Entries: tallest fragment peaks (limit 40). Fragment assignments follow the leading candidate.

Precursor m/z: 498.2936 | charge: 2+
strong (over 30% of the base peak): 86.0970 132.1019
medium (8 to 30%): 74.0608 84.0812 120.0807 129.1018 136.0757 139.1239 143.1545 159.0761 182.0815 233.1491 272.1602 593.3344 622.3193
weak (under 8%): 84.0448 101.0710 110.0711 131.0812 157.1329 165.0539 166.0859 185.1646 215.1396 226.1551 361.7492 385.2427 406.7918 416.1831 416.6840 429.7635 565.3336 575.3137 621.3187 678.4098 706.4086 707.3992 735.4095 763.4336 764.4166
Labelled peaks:
mz,ion
132.1019,y1 +L
233.1491,y2 +T
593.3344,b5
706.4086,b6 +L
763.4336,b7 +G
215.1396,y2-H2O
272.1602,y3-H2O
385.2427,y4-H2O
575.3137,b5-H2O
565.3336,a5
131.0812,int. GT-CO
159.0761,int. GT
74.0608,imm(T)
84.0812,imm(K-NH3)
86.0970,imm(L/I)
136.0757,imm(Y)
Putative peptide: KYTSILGTL (99%)
Molecular formula: C46H78N10O14 | Monoisotopic mass: 994.5699 Da | Mass error: +2.8 ppm | Explained intensity: 64% | Backbone bonds with an ion: 4 of 8 | Source protein: Solute carrier family 38 member 8 (SLC38A8, A6NNN8) | Organism: Homo sapiens | Neutral mass: 994.573 Da | Residues the ladder does not order: K1-I5

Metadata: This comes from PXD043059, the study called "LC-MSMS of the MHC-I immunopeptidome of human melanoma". Species of origin: Homo sapiens. Was there a digestion step? No, the peptides were measured without protease treatment. Note that the instrument was orbitrap.